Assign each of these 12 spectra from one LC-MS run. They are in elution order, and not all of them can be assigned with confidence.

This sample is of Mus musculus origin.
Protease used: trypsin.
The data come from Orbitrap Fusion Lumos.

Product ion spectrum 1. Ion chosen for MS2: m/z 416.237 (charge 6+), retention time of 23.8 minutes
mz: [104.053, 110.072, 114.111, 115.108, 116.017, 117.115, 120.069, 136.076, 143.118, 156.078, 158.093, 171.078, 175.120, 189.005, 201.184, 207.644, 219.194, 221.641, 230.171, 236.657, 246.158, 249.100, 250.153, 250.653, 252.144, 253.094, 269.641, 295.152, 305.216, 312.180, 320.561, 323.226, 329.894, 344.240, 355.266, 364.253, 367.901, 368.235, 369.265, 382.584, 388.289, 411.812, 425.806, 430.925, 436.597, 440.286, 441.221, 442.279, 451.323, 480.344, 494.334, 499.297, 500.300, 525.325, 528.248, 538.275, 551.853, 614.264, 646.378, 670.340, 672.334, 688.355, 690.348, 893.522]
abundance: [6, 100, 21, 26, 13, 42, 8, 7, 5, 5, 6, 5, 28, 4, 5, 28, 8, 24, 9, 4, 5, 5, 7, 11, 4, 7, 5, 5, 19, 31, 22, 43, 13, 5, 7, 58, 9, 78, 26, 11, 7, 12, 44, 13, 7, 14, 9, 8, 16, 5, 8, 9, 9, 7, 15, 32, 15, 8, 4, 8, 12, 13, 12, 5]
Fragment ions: no assignments
Candidate peptides: no reliable match

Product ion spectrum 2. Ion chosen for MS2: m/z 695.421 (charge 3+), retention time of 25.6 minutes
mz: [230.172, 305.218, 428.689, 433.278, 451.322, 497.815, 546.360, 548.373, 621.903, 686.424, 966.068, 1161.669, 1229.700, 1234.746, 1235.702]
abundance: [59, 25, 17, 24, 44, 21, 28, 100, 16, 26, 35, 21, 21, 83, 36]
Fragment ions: no assignments
Candidate peptides: none found

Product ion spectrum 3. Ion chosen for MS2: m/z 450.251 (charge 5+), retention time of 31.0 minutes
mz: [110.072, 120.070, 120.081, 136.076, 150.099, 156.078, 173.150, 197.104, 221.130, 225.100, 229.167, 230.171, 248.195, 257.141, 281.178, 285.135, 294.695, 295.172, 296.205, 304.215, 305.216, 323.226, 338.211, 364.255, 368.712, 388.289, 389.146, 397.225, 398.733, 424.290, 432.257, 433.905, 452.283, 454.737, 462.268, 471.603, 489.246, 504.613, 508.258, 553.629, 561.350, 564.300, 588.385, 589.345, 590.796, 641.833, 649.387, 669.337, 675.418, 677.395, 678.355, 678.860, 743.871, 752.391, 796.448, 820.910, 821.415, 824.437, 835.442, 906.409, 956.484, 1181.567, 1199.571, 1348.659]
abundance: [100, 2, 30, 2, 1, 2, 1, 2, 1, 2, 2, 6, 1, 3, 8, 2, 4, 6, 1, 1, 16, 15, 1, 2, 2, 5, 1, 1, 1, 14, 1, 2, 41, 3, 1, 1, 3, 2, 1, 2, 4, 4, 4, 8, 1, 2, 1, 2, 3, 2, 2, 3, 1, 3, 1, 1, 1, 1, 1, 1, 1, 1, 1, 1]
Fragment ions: no assignments
Candidate peptides: no peptide assigned

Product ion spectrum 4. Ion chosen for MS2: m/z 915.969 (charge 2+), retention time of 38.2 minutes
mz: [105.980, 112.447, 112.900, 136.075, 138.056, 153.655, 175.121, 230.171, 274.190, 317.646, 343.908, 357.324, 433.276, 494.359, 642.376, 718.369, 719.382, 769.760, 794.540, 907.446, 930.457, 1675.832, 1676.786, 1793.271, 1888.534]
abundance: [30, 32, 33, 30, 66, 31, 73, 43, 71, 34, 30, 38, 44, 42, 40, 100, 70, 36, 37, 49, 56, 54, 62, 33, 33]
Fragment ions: immonium Y = 136.075, y1 = 175.121, y2 = 274.190, b1 = 433.276, y6 = 718.369, prec-NH3++ = 907.446, y8 = 930.457
Candidate peptides:
#1 [TMTpro]-QASFYPDVSEEVR [85%]
#2 none of these [15%]

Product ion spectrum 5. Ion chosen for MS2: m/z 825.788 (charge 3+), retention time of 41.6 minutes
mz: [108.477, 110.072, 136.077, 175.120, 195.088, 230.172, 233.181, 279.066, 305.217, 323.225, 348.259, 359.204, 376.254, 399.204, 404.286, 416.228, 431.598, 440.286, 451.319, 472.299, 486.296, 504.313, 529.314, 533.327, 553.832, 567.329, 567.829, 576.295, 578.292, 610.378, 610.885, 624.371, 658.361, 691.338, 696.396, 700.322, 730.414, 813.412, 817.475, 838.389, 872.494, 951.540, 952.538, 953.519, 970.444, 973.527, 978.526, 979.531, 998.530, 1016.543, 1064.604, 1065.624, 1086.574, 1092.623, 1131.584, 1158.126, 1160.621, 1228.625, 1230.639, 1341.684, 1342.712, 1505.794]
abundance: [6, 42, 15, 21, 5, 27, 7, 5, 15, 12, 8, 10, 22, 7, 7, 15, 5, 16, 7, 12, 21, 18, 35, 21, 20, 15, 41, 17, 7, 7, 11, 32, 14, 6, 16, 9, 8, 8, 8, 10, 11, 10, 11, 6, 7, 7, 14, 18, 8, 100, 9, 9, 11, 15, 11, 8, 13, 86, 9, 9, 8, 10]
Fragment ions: no assignments
Candidate peptides: no confident match

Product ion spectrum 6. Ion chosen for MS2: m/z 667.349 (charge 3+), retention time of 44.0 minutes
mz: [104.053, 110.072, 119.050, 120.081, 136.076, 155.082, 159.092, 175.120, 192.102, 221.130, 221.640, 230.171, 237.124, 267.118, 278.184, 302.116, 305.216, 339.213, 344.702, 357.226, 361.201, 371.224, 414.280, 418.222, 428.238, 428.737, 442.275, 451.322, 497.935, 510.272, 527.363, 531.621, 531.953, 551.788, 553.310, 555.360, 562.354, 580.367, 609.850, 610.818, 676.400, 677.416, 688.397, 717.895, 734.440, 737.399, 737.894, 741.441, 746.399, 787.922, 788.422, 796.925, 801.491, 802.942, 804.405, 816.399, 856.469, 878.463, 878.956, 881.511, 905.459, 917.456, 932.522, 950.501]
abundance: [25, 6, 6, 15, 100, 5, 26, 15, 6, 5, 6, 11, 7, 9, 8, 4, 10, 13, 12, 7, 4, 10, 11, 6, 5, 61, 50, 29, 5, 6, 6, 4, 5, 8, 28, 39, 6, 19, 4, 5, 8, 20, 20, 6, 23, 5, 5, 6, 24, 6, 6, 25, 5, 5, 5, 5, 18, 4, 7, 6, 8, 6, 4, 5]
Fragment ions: no assignments
Candidate peptides: no reliable match
Some peaks fit a peptide that may have been co-isolated: [TMTpro]-HLWDYTFGPEK[TMTpro] (3+), giving y1 = 451.322, b2 = 555.360, y3 = 677.416, y4 = 734.440, b3 = 741.441, b4 = 856.469, y5 = 881.511

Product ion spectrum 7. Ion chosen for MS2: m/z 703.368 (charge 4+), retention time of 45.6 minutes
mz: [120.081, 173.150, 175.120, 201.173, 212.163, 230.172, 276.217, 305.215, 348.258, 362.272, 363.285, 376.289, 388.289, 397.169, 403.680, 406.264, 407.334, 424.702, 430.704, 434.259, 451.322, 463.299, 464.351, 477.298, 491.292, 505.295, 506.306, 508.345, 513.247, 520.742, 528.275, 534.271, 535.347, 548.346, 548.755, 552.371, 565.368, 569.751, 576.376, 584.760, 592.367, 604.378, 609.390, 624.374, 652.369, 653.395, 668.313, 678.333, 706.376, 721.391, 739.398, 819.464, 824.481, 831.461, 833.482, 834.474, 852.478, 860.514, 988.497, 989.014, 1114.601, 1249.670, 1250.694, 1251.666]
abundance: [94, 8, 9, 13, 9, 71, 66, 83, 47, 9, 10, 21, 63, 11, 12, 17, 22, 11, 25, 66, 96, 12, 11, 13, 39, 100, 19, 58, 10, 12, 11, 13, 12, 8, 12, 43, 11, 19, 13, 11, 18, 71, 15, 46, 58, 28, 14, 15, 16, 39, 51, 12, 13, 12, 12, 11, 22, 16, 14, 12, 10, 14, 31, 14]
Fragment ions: no assignments
Candidate peptides: unidentified

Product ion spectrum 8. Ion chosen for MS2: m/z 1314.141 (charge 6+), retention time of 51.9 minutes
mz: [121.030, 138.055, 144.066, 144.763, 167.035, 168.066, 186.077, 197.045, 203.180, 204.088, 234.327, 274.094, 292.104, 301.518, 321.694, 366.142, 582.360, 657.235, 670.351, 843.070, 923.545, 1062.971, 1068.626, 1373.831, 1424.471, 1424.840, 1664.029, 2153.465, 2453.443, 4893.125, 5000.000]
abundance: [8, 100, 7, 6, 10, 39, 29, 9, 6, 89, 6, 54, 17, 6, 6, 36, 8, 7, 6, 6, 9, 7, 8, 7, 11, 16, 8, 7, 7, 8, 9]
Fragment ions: no assignments
Candidate peptides: no peptide assigned

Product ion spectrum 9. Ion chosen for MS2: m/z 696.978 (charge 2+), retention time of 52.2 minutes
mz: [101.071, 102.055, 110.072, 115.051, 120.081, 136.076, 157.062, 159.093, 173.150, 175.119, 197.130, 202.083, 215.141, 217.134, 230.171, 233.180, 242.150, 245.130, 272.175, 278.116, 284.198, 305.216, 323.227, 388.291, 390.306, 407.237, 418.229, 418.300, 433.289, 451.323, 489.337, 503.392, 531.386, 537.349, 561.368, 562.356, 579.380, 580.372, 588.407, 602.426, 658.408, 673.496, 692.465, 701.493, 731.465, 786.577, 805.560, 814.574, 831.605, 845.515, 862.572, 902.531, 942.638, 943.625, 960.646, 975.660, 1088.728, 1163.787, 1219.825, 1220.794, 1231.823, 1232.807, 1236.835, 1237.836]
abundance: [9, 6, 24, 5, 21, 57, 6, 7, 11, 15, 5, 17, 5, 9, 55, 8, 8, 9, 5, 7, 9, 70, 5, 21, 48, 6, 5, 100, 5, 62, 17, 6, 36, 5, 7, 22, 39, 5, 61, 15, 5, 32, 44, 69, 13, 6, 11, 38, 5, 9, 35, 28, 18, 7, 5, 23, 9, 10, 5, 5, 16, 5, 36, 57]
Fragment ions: immonium Q = 101.071, internal-LQ = 242.150, internal-LGL = 284.198, cleaved tag = 305.216, a1 = 390.306, b1 = 418.300, y1 = 451.323, a2 = 503.392, b2 = 531.386, y2-H2O = 561.368, y2-NH3 = 562.356, y2 = 579.380, b3 = 588.407, a4 = 673.496, y3 = 692.465, b4 = 701.493, a5 = 786.577, y4 = 805.560, b5 = 814.574, y5 = 862.572, b6 = 942.638, y6 = 975.660
Candidate peptides:
#1 [TMTpro]-LLGLLQK[TMTpro] [85%]
#2 none of these [15%]

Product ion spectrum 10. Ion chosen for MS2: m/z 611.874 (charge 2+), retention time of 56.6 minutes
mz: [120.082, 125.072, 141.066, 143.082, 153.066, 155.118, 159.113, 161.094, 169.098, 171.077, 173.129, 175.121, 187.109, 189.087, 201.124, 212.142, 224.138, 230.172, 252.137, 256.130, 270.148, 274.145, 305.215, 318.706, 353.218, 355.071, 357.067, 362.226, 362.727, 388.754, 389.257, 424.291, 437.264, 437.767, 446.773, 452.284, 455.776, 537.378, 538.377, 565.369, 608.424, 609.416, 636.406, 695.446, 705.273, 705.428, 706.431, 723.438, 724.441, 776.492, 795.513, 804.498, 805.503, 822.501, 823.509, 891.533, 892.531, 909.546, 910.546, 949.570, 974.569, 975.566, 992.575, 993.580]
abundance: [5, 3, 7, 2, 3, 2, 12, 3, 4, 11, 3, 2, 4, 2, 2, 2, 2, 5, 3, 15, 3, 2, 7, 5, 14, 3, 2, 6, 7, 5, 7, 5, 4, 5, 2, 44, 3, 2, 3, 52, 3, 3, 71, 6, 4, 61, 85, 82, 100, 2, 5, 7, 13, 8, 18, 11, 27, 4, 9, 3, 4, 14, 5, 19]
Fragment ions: no assignments
Candidate peptides: no confident match

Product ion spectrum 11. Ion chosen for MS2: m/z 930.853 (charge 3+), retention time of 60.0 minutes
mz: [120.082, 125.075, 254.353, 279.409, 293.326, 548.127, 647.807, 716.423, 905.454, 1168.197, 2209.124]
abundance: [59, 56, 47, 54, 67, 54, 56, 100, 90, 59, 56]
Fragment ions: no assignments
Candidate peptides: unknown

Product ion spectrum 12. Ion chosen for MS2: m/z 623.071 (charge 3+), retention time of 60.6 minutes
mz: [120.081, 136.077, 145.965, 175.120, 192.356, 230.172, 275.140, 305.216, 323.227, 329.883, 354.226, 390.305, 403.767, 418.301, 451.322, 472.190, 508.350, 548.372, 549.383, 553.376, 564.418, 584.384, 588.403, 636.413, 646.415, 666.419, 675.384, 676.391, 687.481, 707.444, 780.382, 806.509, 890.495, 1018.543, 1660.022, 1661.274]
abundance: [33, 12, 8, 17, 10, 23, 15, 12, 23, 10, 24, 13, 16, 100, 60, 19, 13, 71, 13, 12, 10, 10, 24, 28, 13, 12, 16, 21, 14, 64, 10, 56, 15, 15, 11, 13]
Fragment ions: immonium F = 120.081, cleaved tag = 305.216, y1 = 451.322, y2 = 548.372, b3 = 636.413, b4 = 707.444, b5 = 806.509
Candidate peptides:
#1 [TMTpro]-AIFAVLTSVLPK[TMTpro] [85%]
#2 none of these [15%]